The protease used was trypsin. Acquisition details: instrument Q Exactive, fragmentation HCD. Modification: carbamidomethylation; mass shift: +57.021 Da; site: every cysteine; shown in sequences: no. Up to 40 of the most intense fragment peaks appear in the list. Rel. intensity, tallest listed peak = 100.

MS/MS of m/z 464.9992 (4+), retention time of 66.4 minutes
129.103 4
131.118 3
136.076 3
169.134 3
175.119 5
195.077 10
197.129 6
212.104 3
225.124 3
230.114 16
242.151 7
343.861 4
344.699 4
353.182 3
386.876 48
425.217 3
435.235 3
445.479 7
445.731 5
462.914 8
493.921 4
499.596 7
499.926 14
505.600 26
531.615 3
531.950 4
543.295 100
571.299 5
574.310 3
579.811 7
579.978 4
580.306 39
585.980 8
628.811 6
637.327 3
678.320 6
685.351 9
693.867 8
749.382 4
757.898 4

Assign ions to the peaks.
543.295 [y13 3+], 386.876 [y9 3+], 505.600 [y12 3+], 230.114 [b2], 685.351 [y11-NH3 2+], 693.867 [y11 2+], 585.980 [y14 3+], 462.914 [y11 3+], 242.151 [int QL], 579.811 [y9 2+], 628.811 [y10-NH3 2+], 175.119 [y1], 571.299 [y9-NH3 2+], 749.382 [y12-NH3 2+], 757.898 [y12 2+], 344.699 [y5 2+], 343.861 [y8 3+], 136.076 [imm(Y)], 574.310 [y4-NH3], 637.327 [y10 2+], 212.104 [b2-H2O], 425.217 [y10 3+]

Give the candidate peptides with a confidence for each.
TQLQLDERANPPRYR (secure, 99%)

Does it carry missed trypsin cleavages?
2, on the C-terminal side of R8 and R13.

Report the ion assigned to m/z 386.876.
What appears at m/z 386.876 is y9 3+, namely the last 9 residues (ERANPPRYR), charge 3+.

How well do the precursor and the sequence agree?
Since the calculated m/z is 464.9986, the error works out to +1.3 ppm.

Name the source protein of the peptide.
Tricarboxylate transport protein, mitochondrial (Slc25a1, Q8JZU2), residues 51 to 65.